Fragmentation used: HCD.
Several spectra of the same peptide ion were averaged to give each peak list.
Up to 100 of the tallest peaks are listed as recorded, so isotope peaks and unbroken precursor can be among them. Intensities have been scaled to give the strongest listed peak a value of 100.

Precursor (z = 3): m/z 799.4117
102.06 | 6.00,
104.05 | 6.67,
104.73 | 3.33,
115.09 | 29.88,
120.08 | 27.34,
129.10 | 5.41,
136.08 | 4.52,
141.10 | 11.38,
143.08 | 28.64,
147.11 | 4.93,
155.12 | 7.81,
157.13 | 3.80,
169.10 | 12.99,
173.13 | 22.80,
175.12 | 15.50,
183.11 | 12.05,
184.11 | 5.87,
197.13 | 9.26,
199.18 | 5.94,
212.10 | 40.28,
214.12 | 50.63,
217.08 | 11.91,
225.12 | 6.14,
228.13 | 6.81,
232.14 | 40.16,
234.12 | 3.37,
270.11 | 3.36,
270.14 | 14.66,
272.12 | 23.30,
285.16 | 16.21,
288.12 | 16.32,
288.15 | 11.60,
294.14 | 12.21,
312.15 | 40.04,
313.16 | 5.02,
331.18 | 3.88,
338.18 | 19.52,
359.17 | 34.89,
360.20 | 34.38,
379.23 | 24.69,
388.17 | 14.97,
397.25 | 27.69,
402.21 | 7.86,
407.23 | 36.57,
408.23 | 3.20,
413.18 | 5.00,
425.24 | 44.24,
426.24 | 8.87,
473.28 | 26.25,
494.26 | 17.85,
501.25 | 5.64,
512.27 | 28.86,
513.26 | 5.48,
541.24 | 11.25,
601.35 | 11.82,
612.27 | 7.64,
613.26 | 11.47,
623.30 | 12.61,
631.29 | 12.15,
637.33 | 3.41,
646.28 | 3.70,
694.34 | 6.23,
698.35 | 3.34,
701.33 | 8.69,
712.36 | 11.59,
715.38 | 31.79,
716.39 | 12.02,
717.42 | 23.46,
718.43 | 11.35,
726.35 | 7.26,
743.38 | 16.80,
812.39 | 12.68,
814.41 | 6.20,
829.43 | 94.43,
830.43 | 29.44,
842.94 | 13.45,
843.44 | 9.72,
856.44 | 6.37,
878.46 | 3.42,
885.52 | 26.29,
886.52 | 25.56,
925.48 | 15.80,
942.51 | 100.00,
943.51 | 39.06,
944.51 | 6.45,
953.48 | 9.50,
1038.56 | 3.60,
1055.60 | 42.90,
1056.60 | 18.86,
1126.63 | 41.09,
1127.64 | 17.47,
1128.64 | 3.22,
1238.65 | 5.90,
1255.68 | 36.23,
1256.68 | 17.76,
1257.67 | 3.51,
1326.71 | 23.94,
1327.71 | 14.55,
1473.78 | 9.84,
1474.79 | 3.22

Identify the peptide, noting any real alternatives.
{"E[Glu->pyro-Glu]ISLSEAPNFAEAIINNQIQGR": 0.99}

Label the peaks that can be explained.
ion	m/z
y8	942.51
y7	829.43
b4	425.24
y9	1055.60
y10	1126.63
internal PN	212.10
y2	232.14
b3	312.15
y8 M+1	943.51
b4-H2O	407.23
y11	1255.68
internal PNF	359.17
y3	360.20
y6	715.38
y7 M+1	830.43
b5	512.27
a4	397.25
imm. F	120.08
y4	473.28
y12	1326.71
internal AEA	272.12
y9 M+1	1056.60
b5-H2O	494.26
y11 M+1	1256.68
y10 M+1	1127.64
internal SEA	288.12
y8-NH3	925.48
y1	175.12
internal SLS-H2O	270.14
y12 M+1	1327.71
y15^2	842.94
internal AP	169.10
y7-NH3	812.39
b6-H2O	623.30
b3-H2O	294.14
y6 M+1	716.39
internal SE	217.08
y5	601.35
internal SLS	288.15
internal AP-CO	141.10
y13	1473.78
y15^2 M+1	843.44
a2	197.13
b4 M+1	426.24
internal IN	228.13
y8 M+2	944.51
b7-H2O	694.34
b2	225.12
imm. E	102.06
y11-NH3	1238.65
internal PN-CO	184.11
b3 M+1	313.16
y9-NH3	1038.56
y11 M+2	1257.67
y16^2	878.46
internal SEA-H2O	270.11
y6-NH3	698.35
y13 M+1	1474.79
y10 M+2	1128.64
b4-H2O M+1	408.23

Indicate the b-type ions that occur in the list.
b2, b3, b4 and b5.

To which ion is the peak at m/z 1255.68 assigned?
The peak at m/z 1255.68 belongs to y11, i.e. the last 11 residues (EAIINNQIQGR), charge 1+.

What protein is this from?
Probable acrylyl-CoA reductase AcuI (acuI, P26646), residues 297 to 318.